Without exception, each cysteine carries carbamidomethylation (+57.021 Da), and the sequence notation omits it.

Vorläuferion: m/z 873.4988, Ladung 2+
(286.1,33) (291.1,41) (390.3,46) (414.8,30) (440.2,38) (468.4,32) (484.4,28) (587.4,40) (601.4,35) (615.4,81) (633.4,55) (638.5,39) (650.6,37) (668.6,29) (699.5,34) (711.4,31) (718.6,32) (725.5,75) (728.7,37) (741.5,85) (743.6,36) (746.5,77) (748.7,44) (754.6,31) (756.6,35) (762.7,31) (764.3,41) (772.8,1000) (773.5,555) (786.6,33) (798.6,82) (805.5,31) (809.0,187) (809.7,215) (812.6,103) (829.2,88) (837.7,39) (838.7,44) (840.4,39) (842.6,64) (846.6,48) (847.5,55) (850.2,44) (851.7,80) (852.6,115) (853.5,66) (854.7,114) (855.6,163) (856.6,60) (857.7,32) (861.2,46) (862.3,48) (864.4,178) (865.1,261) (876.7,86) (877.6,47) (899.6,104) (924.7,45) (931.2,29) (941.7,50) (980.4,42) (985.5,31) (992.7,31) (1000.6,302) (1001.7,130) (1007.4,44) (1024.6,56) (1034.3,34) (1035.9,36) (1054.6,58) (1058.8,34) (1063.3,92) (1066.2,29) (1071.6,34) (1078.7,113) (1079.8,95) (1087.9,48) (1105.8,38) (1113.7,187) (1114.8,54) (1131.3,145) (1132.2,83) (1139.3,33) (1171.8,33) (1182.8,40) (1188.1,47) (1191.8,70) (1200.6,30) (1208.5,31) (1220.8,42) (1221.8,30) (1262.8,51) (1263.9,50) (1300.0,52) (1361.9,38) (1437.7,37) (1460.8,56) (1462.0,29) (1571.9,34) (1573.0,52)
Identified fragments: y14++ at 809.0, precursor-H2O++ at 864.4, b8-H2O at 852.6, y9 at 1078.7, y9 iso1 at 1079.8, y7 at 876.7, y10 at 1191.8, b10 at 1054.6, y13 at 1460.8, y11 at 1262.8, y11 iso1 at 1263.9, y7 iso1 at 877.6, b11 at 1182.8, y12 at 1361.9, b14 at 1571.9, b2 at 286.1, y6 at 805.5, b6 at 668.6, y13 iso1 at 1462.0, b4 at 484.4
Top hit: ERVVAISDALQYLLR, secure
PTMs: none; Elemental formula: C78H132N22O23; Calculated monoisotopic mass: 1744.9836 Da; Precursor mass error: -0.3 ppm; Share of listed intensity explained: 18%; Bonds covered: 11 of 14; Protein match: SAM-dependent MTase RsmB/NOP-type domain-containing protein (Tb11.01.8230, Q381D3); Protein's organism: Trypanosoma brucei; Order not fixed by the main ion series: S7-D8, Y12-L14

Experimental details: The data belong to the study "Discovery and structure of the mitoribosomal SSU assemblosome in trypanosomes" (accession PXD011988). In terms of species, the sample is from Trypanosoma brucei brucei TREU927. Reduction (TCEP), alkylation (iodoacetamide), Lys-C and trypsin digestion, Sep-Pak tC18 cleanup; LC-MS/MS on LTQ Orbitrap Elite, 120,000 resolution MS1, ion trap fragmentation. Sample conditions: strain: TREU927; material: affinity-purified mitoribosomal small subunit assembly intermediate. Protease: trypsin. Data acquired on LTQ Orbitrap Elite. Fragment masses are of low resolution, good to about 0.5 m/z.